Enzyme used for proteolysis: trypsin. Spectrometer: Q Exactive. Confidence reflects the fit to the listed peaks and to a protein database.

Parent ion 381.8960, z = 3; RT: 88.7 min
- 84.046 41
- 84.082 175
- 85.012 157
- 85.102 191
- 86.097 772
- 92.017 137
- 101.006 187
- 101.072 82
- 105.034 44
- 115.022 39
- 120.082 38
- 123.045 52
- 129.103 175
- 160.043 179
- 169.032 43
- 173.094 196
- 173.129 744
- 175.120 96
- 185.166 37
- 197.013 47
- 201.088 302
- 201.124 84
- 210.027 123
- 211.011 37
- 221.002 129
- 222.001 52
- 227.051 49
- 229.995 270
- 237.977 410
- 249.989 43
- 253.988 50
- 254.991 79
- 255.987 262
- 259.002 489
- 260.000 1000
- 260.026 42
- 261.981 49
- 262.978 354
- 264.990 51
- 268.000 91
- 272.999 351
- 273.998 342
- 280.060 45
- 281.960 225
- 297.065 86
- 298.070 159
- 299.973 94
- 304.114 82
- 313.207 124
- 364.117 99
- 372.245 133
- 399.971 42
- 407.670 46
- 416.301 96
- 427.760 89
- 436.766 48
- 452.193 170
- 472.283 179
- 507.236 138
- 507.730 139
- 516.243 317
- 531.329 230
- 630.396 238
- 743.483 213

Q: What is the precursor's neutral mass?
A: 1142.666 Da, obtained as 3 × (m/z − 1.00728).

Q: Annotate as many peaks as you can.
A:
m/z 84.046: immonium E-H2O
m/z 84.082: immonium K-NH3
m/z 86.097: immonium L/I
m/z 173.129: a2+
m/z 175.120: y1+
m/z 201.124: b2+
m/z 372.245: y6++
m/z 416.301: y3+
m/z 427.760: y7-H2O++
m/z 436.766: y7++
m/z 472.283: y8++
m/z 531.329: y4+
m/z 630.396: y5+
m/z 743.483: y6+

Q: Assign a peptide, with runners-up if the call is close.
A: TVAELVDKLR (confidence 99%)

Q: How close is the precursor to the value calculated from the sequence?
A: The theoretical m/z is 381.8959, which gives an error of +0.2 ppm.

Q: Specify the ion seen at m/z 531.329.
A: m/z 531.329: y4+, the last 4 residues (DKLR), charge 1+.

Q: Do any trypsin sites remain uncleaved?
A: Missed cleavage count: 1; located after K8.